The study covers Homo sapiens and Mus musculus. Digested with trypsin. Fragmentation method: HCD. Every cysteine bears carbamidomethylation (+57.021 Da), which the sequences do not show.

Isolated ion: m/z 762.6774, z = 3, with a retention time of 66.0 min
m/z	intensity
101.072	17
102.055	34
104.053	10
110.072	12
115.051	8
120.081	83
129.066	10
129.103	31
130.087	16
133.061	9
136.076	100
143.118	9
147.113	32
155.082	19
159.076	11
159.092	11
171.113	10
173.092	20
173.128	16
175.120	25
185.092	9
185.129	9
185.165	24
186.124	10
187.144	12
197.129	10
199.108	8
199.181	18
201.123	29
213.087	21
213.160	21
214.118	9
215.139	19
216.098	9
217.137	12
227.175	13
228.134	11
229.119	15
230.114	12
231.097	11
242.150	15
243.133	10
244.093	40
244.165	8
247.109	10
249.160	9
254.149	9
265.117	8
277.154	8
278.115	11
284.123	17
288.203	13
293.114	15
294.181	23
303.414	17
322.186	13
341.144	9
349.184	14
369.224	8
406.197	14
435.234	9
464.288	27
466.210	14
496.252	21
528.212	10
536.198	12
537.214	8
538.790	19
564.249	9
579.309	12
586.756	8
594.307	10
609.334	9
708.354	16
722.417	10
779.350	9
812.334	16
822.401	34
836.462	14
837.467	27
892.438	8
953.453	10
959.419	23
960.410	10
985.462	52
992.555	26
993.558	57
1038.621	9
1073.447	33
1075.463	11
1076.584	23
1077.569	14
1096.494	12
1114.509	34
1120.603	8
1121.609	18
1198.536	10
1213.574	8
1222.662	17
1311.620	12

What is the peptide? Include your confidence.
GTLQHCDFNVEYNEDGLFK [very high]

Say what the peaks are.
immonium Q	101.07
immonium E	102.06
immonium H	110.07
immonium F	120.08
y1-H2O	129.10
y1-NH3	130.09
immonium Y	136.08
y1	147.11
b2	159.08
a3	244.17
b3-H2O	254.15
y2-NH3	277.15
y2	294.18
y4	464.29
int(EYNE)	536.20
y5	579.31
b10²⁺	586.76
y6	708.35
b7	812.33
y7	822.40
y8	985.46
b9	1073.45
y9-H2O	1096.49
y9	1114.51
y10	1213.57
Probable co-eluting peptide: ATETQGVNLLFSSR, charge 2, m/z 761.90; its peaks: b2 173.09, y1 175.12, y3 349.18, y4 496.25, y5 609.33, y6 722.42, y7 836.46, y9 992.56